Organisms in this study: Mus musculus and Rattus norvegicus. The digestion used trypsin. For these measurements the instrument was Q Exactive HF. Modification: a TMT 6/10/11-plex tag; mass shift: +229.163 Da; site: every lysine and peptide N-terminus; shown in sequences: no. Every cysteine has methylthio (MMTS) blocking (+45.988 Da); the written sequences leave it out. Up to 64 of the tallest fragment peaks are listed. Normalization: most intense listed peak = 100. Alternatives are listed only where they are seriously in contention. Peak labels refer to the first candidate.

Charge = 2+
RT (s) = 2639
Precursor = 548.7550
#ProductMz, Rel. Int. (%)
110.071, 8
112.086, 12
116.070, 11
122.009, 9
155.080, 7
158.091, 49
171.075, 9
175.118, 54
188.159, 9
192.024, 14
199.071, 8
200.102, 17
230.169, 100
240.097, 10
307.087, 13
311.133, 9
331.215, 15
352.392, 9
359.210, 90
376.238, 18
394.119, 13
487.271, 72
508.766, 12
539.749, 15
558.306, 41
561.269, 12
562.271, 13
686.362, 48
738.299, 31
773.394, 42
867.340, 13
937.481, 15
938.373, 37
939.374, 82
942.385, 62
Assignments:
175.118  y1 +R
738.299  y6
359.210  b1 +E
487.271  b2 +Q
558.306  b3 +A
686.362  b4 +Q
773.394  b5 +S
158.091  y1-NH3
307.087  y2-NH3
394.119  y3-NH3
331.215  a1
539.749  prec-H2O++
200.102  int QA
112.086  imm(R-NH3)
230.169  whole tag
Assignment: EQAQSCR (almost certain, 98%)
PTMs: only the fixed ones; Error: -4.5 ppm; Explained intensity: 62%; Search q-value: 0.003; Precursor neutral mass: 1095.495 Da